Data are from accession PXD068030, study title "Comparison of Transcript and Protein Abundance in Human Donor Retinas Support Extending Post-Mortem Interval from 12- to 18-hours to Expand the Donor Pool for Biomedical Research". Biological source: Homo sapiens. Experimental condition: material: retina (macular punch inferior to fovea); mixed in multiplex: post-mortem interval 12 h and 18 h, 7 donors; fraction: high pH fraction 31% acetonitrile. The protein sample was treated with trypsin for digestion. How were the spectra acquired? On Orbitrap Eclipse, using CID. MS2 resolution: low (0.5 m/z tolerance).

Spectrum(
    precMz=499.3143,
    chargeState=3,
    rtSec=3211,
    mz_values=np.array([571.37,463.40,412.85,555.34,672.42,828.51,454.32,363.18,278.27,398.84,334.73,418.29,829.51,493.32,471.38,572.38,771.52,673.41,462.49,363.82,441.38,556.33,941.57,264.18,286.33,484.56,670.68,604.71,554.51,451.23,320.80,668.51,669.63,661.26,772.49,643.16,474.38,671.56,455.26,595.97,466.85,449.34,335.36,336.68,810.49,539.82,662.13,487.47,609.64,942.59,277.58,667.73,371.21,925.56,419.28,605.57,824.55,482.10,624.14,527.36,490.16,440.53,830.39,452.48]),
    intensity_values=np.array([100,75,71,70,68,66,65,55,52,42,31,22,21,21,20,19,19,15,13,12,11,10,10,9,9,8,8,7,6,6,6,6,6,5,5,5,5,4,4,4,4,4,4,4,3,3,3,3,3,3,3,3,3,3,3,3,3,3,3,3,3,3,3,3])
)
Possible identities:
#1 (tmtpro)-LHLGVTPSVIR (99%)
Modifications: a TMTpro tag on the N-terminus
Cleavages seen: 7 of 10
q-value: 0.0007
Termini: one end was not made by the enzyme
Assignments:
m/z 278.27: b2 2+
m/z 286.33: y5 2+
m/z 334.73: b3 2+
m/z 336.68: y6 2+
m/z 363.18: b4 2+
m/z 412.85: b5 2+
m/z 418.29: b1
m/z 419.28: b1 13C
m/z 454.32: b6-H2O 2+
m/z 462.49: y9-H2O 2+
m/z 463.40: b6 2+
m/z 471.38: y9 2+
m/z 474.38: y4
m/z 493.32: p-H2O 3+
m/z 527.36: a2
m/z 539.82: y10 2+
m/z 555.34: b2 or b8 2+
m/z 571.37: y5
m/z 572.38: y5 13C
m/z 668.51: b3
m/z 672.42: y6
m/z 673.41: y6 13C
m/z 771.52: y7
m/z 772.49: y7 13C
m/z 810.49: y8-H2O
m/z 824.55: b5
m/z 828.51: y8
m/z 829.51: y8 13C
m/z 925.56: b6
m/z 941.57: y9
m/z 942.59: y9 13C